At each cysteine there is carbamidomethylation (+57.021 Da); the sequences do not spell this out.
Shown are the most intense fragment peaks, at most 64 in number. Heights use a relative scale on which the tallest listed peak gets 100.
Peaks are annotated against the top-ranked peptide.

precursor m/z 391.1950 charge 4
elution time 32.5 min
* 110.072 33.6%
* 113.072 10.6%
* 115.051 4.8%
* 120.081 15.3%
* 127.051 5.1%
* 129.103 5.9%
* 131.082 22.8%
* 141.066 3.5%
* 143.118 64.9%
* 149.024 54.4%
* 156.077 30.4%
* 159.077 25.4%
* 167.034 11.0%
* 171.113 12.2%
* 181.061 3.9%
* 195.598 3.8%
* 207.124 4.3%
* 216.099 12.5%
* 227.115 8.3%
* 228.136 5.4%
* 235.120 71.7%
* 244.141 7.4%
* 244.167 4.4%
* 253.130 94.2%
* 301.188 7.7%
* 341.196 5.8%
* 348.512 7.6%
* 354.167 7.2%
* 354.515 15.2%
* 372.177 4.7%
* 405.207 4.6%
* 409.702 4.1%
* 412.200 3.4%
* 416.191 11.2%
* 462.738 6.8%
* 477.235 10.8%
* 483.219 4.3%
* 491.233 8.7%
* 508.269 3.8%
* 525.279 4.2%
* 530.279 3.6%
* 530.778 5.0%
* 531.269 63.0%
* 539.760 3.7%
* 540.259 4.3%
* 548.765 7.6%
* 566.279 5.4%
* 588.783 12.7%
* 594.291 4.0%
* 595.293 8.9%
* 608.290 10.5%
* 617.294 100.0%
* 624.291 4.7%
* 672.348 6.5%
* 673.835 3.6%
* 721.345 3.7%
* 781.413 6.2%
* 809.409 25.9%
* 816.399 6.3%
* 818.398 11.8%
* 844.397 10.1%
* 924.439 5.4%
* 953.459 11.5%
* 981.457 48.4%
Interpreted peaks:
imm(H)	110.072
internal-GG	115.051
imm(F)	120.081
a2	131.082
b2-H2O	141.066
internal-GI-CO	143.118
y1	156.077
b2	159.077
internal-GI	171.113
y3^2+	195.598
b3	216.099
internal-GGI	228.136
y2-H2O	235.120
internal-SR	244.141
y2	253.130
internal-SRP	341.196
y9^3+	354.515
y3-H2O	372.177
y7^2+	409.702
internal-GDSR	416.191
b6-H2O	483.219
y9^2+	531.269
y10^2+	588.783
y11-H2O^2+	608.290
y11^2+	617.294
y5	624.291
y12^2+	673.835
y6	721.345
y7	818.398
Hits:
#1 TGGIGDSRPPSFHPH [confident, 99%]
Modifications: none | Formula: C68H100N22O21 | Theoretical neutral mass: 1560.7433 Da | Mass error: +4.8 ppm | Source protein: Segment polarity protein dishevelled homolog DVL-3 (DVL3, Q92997) | Location: 106-120 | Species: Homo sapiens | Stretches of unproven order: T1-G2, S7-R8, S11-F12

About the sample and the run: The sample is from Homo sapiens. Precursors were fragmented using HCD.